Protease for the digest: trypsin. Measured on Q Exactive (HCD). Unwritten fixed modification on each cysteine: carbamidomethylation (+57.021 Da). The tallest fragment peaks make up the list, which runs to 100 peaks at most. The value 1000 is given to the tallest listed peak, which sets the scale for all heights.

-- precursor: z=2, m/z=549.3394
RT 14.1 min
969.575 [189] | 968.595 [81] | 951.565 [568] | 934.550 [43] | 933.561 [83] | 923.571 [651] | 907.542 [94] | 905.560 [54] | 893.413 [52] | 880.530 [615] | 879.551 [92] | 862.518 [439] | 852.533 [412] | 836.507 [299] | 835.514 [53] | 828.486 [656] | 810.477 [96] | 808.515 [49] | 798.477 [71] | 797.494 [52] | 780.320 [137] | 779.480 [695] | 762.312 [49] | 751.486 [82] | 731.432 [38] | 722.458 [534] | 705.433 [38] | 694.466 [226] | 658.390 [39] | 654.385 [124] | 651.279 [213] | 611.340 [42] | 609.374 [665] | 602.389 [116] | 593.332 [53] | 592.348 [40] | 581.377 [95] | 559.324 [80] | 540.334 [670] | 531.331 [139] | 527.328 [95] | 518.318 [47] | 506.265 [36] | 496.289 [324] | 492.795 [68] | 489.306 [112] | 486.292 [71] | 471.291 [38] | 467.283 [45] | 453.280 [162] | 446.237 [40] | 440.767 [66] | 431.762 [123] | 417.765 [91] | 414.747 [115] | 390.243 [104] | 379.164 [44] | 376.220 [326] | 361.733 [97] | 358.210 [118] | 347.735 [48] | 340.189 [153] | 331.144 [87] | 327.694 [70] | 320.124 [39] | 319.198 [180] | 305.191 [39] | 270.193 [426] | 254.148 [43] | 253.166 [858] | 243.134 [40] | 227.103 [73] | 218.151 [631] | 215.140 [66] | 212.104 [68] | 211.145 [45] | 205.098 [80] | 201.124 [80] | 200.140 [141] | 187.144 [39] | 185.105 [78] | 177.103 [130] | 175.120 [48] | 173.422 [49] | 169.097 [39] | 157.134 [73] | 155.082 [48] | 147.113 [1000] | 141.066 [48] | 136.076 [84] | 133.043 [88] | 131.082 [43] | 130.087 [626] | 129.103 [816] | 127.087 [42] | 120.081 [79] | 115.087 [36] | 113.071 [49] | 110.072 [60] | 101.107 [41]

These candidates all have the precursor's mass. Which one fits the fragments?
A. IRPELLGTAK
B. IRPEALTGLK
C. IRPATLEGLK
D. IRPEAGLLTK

(A)
Matching the b and y ions to the spectrum gives 21 for A, 9 for B, 7 for C and 9 for D.

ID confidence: very strong, 99%
Assigned peaks: 101.107 is immonium K, 129.103 is y1-H2O, 130.087 is y1-NH3, 147.113 is y1, 200.140 is y2-H2O, 201.124 is y2-NH3, 215.140 is int. EL-CO, 218.151 is y2, 227.103 is int. PE, 243.134 is int. EL, 253.166 is b2-NH3, 270.193 is b2, 305.191 is b5 2+, 319.198 is y3, 340.189 is int. PEL, 358.210 is y4-H2O, 361.733 is b6 2+, 376.220 is y4, 390.243 is b7 2+, 414.747 is y8 2+, 431.762 is b8-H2O 2+, 440.767 is b8 2+, 467.283 is b9-H2O 2+, 471.291 is y5-H2O, 489.306 is y5, 492.795 is y9 2+, 496.289 is b4, 540.334 is parent-H2O 2+, 581.377 is a5, 592.348 is b5-NH3, 602.389 is y6, 609.374 is b5, 611.340 is int. PELLGT, 694.466 is a6, 705.433 is b6-NH3, 722.458 is b6, 731.432 is y7, 751.486 is a7, 779.480 is b7, 810.477 is y8-H2O, 828.486 is y8, 852.533 is a8, 862.518 is b8-H2O, 880.530 is b8, 923.571 is a9, 933.561 is b9-H2O, 951.565 is b9